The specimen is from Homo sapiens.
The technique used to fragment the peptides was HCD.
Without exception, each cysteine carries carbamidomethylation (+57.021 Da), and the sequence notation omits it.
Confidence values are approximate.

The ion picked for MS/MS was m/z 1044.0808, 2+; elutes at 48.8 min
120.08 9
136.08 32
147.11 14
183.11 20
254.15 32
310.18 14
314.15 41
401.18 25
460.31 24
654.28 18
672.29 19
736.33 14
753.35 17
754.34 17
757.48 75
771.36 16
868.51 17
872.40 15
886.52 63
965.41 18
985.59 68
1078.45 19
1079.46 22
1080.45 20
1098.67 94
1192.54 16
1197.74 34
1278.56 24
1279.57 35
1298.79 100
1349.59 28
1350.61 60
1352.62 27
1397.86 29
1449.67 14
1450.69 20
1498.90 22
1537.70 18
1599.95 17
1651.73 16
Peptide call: NAQSSTTVTVLVEPTVSLIK
Posterior probability: 99%
Modified residues: none
Chemical formula: C91H159N23O32
Monoisotopic mass: 2086.1522 Da
Share of listed intensity explained: 57%
Protein: Nectin-3 (NECTIN3, Q9NQS3)
Neutral mass: 2086.147 Da
Fragment annotation: {"147.11": "y1", "460.31": "y4", "757.48": "y7", "886.52": "y8", "985.59": "y9", "1098.67": "y10", "1197.74": "y11", "1298.79": "y12", "1397.86": "y13", "1498.90": "y14", "1599.95": "y15", "314.15": "b3", "401.18": "b4", "868.51": "y8-H2O", "672.29": "b7-H2O", "771.36": "b8-H2O", "872.40": "b9-H2O"}